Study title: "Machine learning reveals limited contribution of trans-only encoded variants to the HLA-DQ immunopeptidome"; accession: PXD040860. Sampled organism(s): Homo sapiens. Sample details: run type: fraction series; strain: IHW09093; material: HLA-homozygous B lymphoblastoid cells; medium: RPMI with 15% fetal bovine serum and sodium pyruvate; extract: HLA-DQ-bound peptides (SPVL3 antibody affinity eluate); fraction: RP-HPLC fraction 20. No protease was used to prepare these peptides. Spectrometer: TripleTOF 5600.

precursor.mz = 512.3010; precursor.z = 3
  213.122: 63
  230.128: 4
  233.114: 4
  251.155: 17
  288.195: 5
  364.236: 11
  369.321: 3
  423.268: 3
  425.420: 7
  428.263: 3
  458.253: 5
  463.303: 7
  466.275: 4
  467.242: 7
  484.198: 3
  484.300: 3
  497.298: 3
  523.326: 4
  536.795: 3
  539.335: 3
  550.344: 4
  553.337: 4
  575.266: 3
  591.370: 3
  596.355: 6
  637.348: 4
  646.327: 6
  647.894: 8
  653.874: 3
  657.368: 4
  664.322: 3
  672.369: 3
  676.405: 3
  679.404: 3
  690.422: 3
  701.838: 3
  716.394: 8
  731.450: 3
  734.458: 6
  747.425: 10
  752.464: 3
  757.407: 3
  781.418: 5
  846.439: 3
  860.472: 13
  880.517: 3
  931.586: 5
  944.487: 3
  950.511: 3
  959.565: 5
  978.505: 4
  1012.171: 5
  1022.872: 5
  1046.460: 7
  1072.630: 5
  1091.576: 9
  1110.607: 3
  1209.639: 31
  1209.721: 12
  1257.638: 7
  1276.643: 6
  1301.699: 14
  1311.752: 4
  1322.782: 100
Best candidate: LHLVSTTKTEVIPP (99%)
Error: +2.9 ppm | Intensity explained: 47% | Cleavages seen: 8 of 13 | Precursor neutral mass: 1533.881 Da
Annotation: y2 = 213.122; b2 = 251.155; b3 = 364.236; b4 = 463.303; y10^2+ = 536.795; b5 = 550.344; b11-H2O^2+ = 596.355; y6-H2O = 637.348; b8 = 880.517; y10 = 1072.630; b10 = 1110.607; b11 = 1209.721; b12 = 1322.782